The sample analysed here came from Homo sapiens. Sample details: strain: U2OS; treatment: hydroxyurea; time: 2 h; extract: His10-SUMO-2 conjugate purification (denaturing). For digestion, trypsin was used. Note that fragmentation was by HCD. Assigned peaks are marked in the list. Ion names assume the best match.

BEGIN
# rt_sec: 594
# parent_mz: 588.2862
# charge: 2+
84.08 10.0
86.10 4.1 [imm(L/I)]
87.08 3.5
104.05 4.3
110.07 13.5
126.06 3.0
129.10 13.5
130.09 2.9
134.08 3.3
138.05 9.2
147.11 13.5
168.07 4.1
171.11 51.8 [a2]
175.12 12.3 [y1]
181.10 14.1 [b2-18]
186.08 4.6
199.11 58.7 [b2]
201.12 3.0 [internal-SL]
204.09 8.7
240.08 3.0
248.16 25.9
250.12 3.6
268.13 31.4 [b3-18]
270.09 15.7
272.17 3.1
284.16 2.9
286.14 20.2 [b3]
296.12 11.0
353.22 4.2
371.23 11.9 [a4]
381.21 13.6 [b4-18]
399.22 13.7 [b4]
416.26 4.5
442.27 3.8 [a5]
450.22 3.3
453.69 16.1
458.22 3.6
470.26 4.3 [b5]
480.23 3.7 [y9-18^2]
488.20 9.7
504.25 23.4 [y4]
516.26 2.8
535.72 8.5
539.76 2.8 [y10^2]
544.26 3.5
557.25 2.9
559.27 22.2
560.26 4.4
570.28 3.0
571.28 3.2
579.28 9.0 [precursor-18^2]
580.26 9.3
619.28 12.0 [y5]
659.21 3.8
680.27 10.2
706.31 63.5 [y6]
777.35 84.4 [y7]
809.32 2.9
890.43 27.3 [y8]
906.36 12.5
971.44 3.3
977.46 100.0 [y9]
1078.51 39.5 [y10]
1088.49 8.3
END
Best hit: PTSLASDNSQR (99%)
Elemental formula: C46H78N16O20 | Precursor mass error: +0.0 ppm | Share of listed intensity explained: 67% | Protein match: E3 SUMO-protein ligase PIAS1 (PIAS1, O75925) | Protein positions: 153-163 | Organism: Homo sapiens | Order not shown by the fragments: N8-Q10